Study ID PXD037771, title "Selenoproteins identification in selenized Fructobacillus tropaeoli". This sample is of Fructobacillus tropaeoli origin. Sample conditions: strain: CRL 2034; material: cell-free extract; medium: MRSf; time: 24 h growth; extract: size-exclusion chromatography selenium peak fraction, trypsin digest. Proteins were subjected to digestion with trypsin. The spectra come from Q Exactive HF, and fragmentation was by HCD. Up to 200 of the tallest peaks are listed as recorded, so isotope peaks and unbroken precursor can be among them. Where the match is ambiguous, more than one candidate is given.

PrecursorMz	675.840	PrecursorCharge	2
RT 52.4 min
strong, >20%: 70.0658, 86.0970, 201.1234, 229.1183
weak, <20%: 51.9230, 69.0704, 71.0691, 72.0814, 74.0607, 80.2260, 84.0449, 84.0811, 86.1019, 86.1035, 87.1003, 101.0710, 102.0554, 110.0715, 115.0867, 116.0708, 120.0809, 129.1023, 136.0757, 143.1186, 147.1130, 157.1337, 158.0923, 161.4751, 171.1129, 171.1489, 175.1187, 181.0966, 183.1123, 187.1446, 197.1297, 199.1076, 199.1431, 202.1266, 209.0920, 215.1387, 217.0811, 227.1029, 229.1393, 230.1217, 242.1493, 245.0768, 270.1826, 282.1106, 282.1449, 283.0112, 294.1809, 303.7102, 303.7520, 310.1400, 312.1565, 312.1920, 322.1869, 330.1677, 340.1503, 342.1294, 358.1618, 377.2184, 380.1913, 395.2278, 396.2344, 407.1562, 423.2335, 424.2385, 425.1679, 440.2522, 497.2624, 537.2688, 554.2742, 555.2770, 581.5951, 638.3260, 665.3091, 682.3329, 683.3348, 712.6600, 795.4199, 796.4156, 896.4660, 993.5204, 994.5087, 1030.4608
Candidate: IDEPTLQMTFR
Confidence: very strong
Molecular formula: C59H95N15O19S
Monoisotopic mass: 1349.6649 Da
Explained intensity: 82%
Cleavages seen: 9 of 10
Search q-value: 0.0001
From protein: Large ribosomal subunit assembly factor BipA (bipA, A0A3F3H0F6)
Location: 309-319
Stretches of unproven order: I1-D2
Fragment annotation: Imm-P at 70.0658, Imm-P isotope at 71.0691, Imm-T at 74.0607, Imm-E-H2O at 84.0449, Imm-L/I at 86.0970, Imm-L/I isotope at 87.1003, Imm-Q at 101.0710, Imm-E at 102.0554, Imm-F at 120.0809, y1-NH3 at 158.0923, internal PT-CO at 171.1129, y1 at 175.1187, internal PT-H2O at 181.0966, internal TL-CO at 187.1446, internal TL-H2O at 197.1297, internal PT at 199.1076, a2 at 201.1234, a2 isotope at 202.1266, internal EP-H2O at 209.0920, internal TL at 215.1387, internal DE-CO at 217.0811, internal EP at 227.1029, b2 at 229.1183, b2 isotope at 230.1217, internal LQ at 242.1493, internal DE at 245.0768, internal PTL-H2O at 294.1809, internal PTL at 312.1920, y2 at 322.1869, a3 at 330.1677, b3-H2O at 340.1503, internal DEP at 342.1294, b3 at 358.1618, y3 at 423.2335, y3 isotope at 424.2385, internal PTLQ at 440.2522, y8^2+ at 497.2624, y4 at 554.2742, y4 isotope at 555.2770, y5-NH3 at 665.3091, y5 at 682.3329, y5 isotope at 683.3348, y6 at 795.4199, y7 at 896.4660, y8 at 993.5204